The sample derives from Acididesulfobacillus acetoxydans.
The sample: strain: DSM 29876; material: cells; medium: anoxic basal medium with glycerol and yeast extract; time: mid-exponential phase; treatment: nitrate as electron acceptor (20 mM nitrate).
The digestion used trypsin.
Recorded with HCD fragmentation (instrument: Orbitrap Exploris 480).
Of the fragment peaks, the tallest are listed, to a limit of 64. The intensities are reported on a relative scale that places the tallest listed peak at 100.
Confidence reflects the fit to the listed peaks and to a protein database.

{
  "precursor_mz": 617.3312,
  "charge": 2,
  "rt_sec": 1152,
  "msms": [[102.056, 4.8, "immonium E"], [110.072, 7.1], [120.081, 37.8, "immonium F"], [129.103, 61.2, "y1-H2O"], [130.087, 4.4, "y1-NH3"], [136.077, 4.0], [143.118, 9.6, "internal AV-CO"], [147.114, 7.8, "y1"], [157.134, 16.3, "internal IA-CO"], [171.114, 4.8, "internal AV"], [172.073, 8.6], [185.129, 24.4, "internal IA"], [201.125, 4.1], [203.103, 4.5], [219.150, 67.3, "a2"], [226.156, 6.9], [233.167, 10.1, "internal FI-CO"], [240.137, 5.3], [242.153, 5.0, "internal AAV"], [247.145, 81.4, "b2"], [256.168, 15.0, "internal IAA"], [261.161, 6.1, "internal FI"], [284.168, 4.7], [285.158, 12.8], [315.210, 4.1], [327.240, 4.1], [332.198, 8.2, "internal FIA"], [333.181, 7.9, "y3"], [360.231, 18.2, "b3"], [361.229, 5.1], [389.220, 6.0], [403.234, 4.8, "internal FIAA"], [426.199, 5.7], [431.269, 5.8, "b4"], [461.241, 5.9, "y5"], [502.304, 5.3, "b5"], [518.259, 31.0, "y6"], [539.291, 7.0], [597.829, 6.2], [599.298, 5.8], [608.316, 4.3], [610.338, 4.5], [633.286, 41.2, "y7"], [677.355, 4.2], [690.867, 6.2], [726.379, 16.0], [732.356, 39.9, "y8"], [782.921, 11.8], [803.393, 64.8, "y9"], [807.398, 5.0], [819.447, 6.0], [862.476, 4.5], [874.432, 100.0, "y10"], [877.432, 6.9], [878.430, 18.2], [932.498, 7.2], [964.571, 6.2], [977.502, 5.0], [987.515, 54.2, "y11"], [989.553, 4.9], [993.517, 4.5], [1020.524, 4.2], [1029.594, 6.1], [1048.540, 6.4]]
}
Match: VFIAAVDGGAGEK
Confidence in the match: 99%
Alternative assignments: n/a
Elemental formula: C55H88N14O18 | Theoretical neutral mass: 1232.6401 Da | Precursor mass error: +6.3 ppm | Explained intensity: 76% | Bond coverage: 9 of 12 | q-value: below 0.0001 | Protein match: Polyribonucleotide nucleotidyltransferase (pnp, A0A8S0WH99) | Protein's organism: Acididesulfobacillus acetoxydans | Residues whose order the peaks leave open: V1-F2, G9-A10, G11-E12